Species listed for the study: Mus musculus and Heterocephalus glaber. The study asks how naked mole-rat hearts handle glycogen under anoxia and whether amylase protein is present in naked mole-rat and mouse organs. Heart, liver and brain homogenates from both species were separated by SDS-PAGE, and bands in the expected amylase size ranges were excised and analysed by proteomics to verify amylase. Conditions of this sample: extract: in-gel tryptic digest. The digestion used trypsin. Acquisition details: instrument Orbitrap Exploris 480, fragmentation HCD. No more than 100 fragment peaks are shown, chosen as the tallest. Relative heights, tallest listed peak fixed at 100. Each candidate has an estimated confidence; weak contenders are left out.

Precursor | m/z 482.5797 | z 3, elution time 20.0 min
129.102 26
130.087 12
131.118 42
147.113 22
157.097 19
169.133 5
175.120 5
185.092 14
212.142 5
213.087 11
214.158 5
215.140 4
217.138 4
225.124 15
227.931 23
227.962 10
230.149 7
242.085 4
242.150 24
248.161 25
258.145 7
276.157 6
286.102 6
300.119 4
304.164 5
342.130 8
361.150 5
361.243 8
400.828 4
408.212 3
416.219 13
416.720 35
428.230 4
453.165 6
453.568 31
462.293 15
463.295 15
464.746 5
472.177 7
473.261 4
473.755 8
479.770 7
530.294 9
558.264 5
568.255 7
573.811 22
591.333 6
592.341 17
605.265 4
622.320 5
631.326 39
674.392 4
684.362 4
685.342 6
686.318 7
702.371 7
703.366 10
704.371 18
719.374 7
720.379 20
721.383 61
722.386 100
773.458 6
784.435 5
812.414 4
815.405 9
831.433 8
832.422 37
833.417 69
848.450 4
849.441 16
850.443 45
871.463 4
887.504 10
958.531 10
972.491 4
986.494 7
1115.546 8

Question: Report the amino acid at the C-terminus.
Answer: Residue: lysine (K).

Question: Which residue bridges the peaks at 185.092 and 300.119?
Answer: A residue mass of 115.027, that of aspartate (D), matches the observed gap of 115.027.

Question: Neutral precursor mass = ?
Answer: A neutral mass of 1444.717 Da follows from (m/z − 1.00728) × 3.

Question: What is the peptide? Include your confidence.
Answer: SPDSTANVRIEEK
Assignment confidence: 99%

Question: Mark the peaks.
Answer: y1-H2O+ = 129.102; y1-NH3+ = 130.087; y1+ = 147.113; a2+ = 157.097; b2+ = 185.092; y2-H2O+ = 258.145; y2+ = 276.157; b3+ = 300.119; y12+++ = 453.568; y8++ = 479.770; y9++ = 530.294; y10++ = 573.811; y11-H2O++ = 622.320; y11++ = 631.326; y5+ = 674.392; y6+ = 773.458; y7+ = 887.504; y8+ = 958.531
Likely co-fragmented peptide: LQEETLTK (2+), giving b2+ = 242.150; y2+ = 248.161; y3+ = 361.243; y4+ = 462.293; y5+ = 591.333; y6+ = 720.379